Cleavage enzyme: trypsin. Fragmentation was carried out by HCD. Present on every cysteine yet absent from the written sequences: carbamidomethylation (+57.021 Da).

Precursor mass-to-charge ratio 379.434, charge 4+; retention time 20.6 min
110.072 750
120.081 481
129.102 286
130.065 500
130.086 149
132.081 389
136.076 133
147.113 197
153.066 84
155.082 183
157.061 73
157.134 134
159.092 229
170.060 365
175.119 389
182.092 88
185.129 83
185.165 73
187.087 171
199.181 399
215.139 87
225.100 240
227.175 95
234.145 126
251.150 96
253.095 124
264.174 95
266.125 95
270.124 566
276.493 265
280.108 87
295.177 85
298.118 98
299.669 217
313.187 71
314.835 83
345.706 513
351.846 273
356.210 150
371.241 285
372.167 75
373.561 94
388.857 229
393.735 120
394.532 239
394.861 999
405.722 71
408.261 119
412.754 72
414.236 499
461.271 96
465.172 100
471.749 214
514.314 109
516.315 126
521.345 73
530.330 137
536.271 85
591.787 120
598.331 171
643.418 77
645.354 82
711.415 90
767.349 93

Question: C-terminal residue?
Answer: R, arginine.

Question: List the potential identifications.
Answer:
* EWQEDHYRPVR [99%]

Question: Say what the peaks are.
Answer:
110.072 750 imm(H)
120.081 481 unknown
129.102 286 unknown
130.065 500 unknown
130.086 149 unknown
132.081 389 unknown
136.076 133 imm(Y)
147.113 197 unknown
153.066 84 unknown
155.082 183 unknown
157.061 73 unknown
157.134 134 unknown
159.092 229 imm(W)
170.060 365 unknown
175.119 389 y1+
182.092 88 unknown
185.129 83 unknown
185.165 73 unknown
187.087 171 unknown
199.181 399 unknown
215.139 87 unknown
225.100 240 unknown
227.175 95 unknown
234.145 126 unknown
251.150 96 unknown
253.095 124 unknown
264.174 95 y4++
266.125 95 unknown
270.124 566 unknown
276.493 265 y6+++
280.108 87 unknown
295.177 85 unknown
298.118 98 b2-H2O+
299.669 217 unknown
313.187 71 unknown
314.835 83 y7+++
345.706 513 y5++
351.846 273 unknown
356.210 150 unknown
371.241 285 y3+
372.167 75 unknown
373.561 94 unknown
388.857 229 unknown
393.735 120 unknown
394.532 239 unknown
394.861 999 unknown
405.722 71 y6-NH3++
408.261 119 unknown
412.754 72 unknown
414.236 499 y6++
461.271 96 unknown
465.172 100 unknown
471.749 214 y7++
514.314 109 unknown
516.315 126 unknown
521.345 73 unknown
530.330 137 unknown
536.271 85 y8++
591.787 120 y9-NH3++
598.331 171 unknown
643.418 77 unknown
645.354 82 unknown
711.415 90 unknown
767.349 93 unknown

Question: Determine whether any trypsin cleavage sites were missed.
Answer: There are none.

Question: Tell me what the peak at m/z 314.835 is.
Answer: The peak at m/z 314.835 comes from y7+++, that is, the last 7 residues (DHYRPVR), charge 3+.

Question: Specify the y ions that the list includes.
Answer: y1, y3, y4, y5, y6, y7 and y8.